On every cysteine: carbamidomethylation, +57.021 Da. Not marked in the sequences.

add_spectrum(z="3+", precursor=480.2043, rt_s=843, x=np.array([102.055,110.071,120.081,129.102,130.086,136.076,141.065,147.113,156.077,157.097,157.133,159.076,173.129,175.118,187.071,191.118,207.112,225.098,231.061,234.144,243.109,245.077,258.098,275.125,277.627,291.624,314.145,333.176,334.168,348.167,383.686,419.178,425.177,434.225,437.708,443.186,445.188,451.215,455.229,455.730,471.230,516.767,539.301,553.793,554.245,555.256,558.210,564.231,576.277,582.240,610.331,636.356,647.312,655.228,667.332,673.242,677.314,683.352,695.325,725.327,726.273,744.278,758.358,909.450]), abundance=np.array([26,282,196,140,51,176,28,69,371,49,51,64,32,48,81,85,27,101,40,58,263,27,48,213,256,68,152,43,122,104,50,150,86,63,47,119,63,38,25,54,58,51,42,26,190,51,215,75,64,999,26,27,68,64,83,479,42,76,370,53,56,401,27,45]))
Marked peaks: y1 +H 156.08, y2 +S 243.11, y3 +A 314.15, y4 +E 443.19, y5 +D 558.21, y6 +D 673.24, y7 +A 744.28, b2 +HH 275.13, b4 +SG 419.18, b5 +Y 582.24, b5^2 291.62, b6 +L 695.33, b6^2 348.17, b7^2 +A 383.69, y2-H2O 225.10, y4-H2O 425.18, y6-H2O 655.23, y7-H2O 726.27, b5-H2O 564.23, b6-H2O 677.31, a5 554.25, a6 667.33, int(AS-H2O) 141.07, int(AS) 159.08, int(AD) 187.07, int(DD) 231.06, int(DE) 245.08, int(HSGY) 445.19, imm E 102.06, imm H 110.07, imm Y 136.08, a5 isotope 555.26
Match: HHSGYLADDEASH
Reliability: high
Modified residues: none | Elemental formula: C60H83N19O23 | Calculated mass: 1437.5909 Da | Error: +0.1 ppm | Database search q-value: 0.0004 | Precursor neutral mass: 1437.591 Da | Cleavage: one end was not made by the enzyme | Order not fixed by the main ion series: S3-G4

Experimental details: Acquisition: HCD on Orbitrap Fusion ETD. Origin: chemical peptide synthesis.